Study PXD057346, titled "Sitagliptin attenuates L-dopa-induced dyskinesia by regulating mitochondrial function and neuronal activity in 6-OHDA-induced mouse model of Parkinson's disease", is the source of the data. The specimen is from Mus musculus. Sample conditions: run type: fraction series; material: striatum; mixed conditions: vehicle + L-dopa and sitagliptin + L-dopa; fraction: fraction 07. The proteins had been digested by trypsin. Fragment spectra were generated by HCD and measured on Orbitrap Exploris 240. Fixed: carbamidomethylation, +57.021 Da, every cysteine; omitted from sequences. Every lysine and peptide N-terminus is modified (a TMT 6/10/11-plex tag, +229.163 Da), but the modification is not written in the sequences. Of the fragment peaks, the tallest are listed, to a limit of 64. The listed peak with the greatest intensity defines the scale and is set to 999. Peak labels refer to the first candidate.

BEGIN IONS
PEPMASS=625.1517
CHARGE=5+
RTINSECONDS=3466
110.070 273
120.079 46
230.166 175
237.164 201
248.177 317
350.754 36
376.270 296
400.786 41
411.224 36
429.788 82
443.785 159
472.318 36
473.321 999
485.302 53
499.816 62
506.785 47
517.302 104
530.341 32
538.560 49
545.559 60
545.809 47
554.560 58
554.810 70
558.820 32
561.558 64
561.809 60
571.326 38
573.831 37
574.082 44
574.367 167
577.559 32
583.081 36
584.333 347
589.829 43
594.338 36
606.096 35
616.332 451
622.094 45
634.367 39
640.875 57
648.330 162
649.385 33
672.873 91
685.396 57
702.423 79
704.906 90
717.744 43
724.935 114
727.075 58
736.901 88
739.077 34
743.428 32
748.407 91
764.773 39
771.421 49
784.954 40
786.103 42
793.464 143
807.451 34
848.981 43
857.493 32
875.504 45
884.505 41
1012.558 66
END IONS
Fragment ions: 376.270 y1 +K, 473.321 y2 +P, 237.164 y2(2+), 574.367 y3 +T, 350.754 b2(2+) +LK, 443.785 b4(2+) +GE, 517.302 b5(2+) +M[Oxidation], 648.330 b7(2+) +M[Oxidation]D, 110.070 imm(H), 120.079 imm(F), 230.166 whole tag
Proposed peptide: LKGEM[Oxidation]M[Oxidation]DLQHGSLFLKTPK
P(correct): 90%
PTMs: oxidation on M5 and oxidation on M6
Calculated mass: 3120.7851 Da
Error: -20.1 ppm
Share of listed intensity explained: 41%
Backbone bonds with an ion: 7 of 18
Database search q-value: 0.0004
Protein: L-lactate dehydrogenase A chain (Ldha, P06151)
Residues: 58-76
Order not fixed by the main ion series: L1-K2, G3-E4, M6-D7, L8-K16